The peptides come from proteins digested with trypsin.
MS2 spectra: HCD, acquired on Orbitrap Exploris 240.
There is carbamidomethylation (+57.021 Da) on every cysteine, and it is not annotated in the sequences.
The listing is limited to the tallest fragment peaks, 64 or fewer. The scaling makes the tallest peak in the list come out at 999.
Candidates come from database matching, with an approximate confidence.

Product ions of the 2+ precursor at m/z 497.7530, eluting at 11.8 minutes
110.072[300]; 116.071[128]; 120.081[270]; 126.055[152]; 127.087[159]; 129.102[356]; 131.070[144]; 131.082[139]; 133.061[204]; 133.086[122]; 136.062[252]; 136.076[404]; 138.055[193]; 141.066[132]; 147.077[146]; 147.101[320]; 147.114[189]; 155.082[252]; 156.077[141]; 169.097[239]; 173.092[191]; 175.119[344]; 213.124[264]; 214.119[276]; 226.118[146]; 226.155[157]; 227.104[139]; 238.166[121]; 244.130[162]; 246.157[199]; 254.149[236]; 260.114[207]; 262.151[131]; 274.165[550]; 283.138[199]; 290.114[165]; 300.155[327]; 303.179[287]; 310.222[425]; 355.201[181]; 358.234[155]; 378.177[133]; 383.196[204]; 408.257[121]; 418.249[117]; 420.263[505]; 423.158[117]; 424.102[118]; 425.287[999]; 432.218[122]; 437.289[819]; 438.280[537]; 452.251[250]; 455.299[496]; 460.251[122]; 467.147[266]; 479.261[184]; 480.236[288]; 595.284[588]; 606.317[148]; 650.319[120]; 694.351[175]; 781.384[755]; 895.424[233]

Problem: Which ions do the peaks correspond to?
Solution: 781.384 y6, 595.284 y4, 136.076 imm. Y, 175.119 y1, 303.179 y2, 214.119 b2, 895.424 y7, 383.196 b4-NH3, 283.138 b3-H2O, 694.351 y5, 432.218 y3

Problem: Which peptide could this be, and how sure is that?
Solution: {"VNSVYEQR": "99%"}

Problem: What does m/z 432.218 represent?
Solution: The annotation at m/z 432.218 is y3, which stands for the last 3 residues (EQR), charge 1+.

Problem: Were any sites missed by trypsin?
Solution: None present.